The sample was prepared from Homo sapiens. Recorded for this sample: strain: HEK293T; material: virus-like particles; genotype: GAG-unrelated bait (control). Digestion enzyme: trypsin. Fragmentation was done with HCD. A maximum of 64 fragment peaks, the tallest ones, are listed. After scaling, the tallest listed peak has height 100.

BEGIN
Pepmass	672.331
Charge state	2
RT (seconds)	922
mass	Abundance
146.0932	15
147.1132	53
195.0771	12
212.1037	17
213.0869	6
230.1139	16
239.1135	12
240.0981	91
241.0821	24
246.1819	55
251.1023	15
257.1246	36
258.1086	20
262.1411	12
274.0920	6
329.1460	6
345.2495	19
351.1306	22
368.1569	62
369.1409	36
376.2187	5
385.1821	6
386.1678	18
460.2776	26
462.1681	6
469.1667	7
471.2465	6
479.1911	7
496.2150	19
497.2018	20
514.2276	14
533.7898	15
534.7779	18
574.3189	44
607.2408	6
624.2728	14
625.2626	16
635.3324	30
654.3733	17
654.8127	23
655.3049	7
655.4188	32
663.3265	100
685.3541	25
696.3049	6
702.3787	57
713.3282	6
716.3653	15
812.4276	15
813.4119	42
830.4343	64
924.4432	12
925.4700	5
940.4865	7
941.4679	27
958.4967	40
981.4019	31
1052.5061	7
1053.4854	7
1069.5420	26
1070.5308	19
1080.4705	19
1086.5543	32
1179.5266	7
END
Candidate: QQ[Deamidated]QQQQNDVVK (50%) / Q[Deamidated]QQQQQNDVVK (45%)
From protein: Ras-related protein Rab-35 (RAB35, Q15286)
Interpreted peaks (best match):
mz,ion
147.1132,y1
246.1819,y2
345.2495,y3
460.2776,y4
574.3189,y5
702.3787,y6
830.4343,y7
958.4967,y8
1086.5543,y9
258.1086,b2
386.1678,b3
514.2276,b4
685.3541,y6-17
812.4276,y7-18
813.4119,y7-17
940.4865,y8-18
941.4679,y8-17
534.7779,y9-18^2
240.0981,b2-18
241.0821,b2-17
368.1569,b3-18
369.1409,b3-17
496.2150,b4-18
497.2018,b4-17
624.2728,b5-18
625.2626,b5-17
981.4019,b8-18
1080.4705,b9-18
230.1139,a2
663.3265,precursor-18^2
257.1246,int(QQ)
329.1460,int(NDV)
385.1821,int(QQQ)